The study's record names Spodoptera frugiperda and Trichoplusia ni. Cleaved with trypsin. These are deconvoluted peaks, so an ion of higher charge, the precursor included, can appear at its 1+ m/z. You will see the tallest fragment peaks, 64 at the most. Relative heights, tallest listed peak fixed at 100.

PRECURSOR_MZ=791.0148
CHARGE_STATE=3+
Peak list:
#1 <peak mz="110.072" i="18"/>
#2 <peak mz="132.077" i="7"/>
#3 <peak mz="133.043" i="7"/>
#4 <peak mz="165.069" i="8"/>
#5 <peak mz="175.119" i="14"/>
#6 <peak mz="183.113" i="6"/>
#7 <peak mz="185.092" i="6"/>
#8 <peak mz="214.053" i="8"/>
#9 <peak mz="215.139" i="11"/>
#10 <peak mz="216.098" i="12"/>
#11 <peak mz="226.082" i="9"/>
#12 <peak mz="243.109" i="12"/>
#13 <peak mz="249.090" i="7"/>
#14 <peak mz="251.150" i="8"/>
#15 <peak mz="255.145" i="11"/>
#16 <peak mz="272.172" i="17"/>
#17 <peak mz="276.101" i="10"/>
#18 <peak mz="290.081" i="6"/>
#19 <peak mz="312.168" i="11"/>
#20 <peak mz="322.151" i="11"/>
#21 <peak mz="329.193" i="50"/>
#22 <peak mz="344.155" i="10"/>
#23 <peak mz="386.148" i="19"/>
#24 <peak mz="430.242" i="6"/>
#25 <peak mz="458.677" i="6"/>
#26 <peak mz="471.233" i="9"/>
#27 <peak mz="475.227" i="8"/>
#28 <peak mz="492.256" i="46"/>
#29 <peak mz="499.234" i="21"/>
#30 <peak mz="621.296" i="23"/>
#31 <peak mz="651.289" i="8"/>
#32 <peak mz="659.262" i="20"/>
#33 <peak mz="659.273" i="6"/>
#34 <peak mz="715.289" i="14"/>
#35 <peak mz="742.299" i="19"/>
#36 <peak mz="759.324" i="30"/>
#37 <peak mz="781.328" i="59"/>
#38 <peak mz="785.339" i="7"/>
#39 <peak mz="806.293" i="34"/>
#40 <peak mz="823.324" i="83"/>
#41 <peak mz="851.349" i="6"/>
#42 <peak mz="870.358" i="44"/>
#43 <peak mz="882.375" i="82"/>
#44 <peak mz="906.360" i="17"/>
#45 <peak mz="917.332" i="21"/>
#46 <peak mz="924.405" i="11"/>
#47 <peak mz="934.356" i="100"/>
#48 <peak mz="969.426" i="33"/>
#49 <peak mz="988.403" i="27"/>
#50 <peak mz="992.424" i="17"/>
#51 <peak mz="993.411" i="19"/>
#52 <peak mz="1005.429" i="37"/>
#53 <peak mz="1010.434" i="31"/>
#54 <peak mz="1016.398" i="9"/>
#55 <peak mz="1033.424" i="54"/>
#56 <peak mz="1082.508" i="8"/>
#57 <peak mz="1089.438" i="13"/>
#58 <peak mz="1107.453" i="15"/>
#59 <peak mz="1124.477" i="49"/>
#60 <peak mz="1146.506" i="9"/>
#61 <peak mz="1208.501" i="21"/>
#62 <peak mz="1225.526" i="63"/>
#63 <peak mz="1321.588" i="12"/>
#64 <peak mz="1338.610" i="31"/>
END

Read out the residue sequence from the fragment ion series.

For the precursor at m/z 791.0148 in charge state 3+, the neutral mass is 2370.023 Da.

The y ions, taken from the C-terminus, build up from water plus a proton (19.018):
y1 175.119: +156.101 = R
y2 272.172: +97.053 = P
y3 329.193: +57.021 = G
y4 492.256: +163.063 = Y
y5 621.296: +129.040 = E
y6 781.328: +160.032 = C(+57.02)
y7 882.375: +101.047 = T
y8 1010.434: +128.059 = Q
y9 1124.477: +114.043 = N
y10 1225.526: +101.049 = T
y11 1338.610: +113.084 = L/I
Subtract the last y ion from the whole peptide (MH+): 1032.42 = an unassigned stretch

b series, N-terminal end first, starting from the mass of a proton (1.007):
b2 249.090: +248.083 = a gap that may be M(+15.99) + T (this step gives no order)
b3 386.148: +137.058 = H
b4 499.234: +113.086 = L/I
b5 659.262: +160.028 = C(+57.02)
b6 806.293: +147.031 = M(+15.99)
b7 934.356: +128.063 = Q
b8 1033.424: +99.068 = V
b9 1146.506: +113.082 = L/I

Result: <248.083>HLC[Carbamidomethyl]M[Oxidation]QVLTNQTC[Carbamidomethyl]EYGPR, incomplete where a mass is shown. Leu and Ile weigh the same, so both are written L.

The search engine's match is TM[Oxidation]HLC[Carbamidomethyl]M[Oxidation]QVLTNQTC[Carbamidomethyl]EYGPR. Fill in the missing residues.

Gap 248.083 -> TM[Oxidation] (248.083)
Its calculated mass is 2370.022 Da, and the precursor gives 2370.023.

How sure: 99%
Explained peaks: 110.072 imm H | 133.043 imm C(cam) | 175.119 y1 | 185.092 b2-CH4SO | 215.139 int LT | 216.098 int TN | 243.109 int NQ | 249.090 b2 | 251.150 int HL | 255.145 y2-NH3 | 272.172 y2 | 276.101 int M[Oxidation]Q | 290.081 int C[Carbamidomethyl]E | 312.168 y3-NH3 | 322.151 b3-CH4SO | 329.193 y3 | 344.155 int TNQ | 386.148 b3 | 458.677 b7-H2O^2+ | 475.227 y4-NH3 | 492.256 y4 | 499.234 b4 | 621.296 y5 | 659.262 b5 | 742.299 b6-CH4SO | 781.328 y6 | 785.339 p-NH3^3+ | 806.293 b6 | 870.358 b7-CH4SO | 882.375 y7 | 906.360 a7 | 917.332 b7-NH3 | 934.356 b7 | 969.426 b8-CH4SO | 992.424 y8-H2O | 993.411 y8-NH3 | 1005.429 a8 | 1010.434 y8 | 1016.398 b8-NH3 | 1033.424 b8 | 1082.508 b9-CH4SO | 1107.453 y9-NH3 | 1124.477 y9 | 1146.506 b9 | 1208.501 y10-NH3 | 1225.526 y10 | 1321.588 y11-NH3 | 1338.610 y11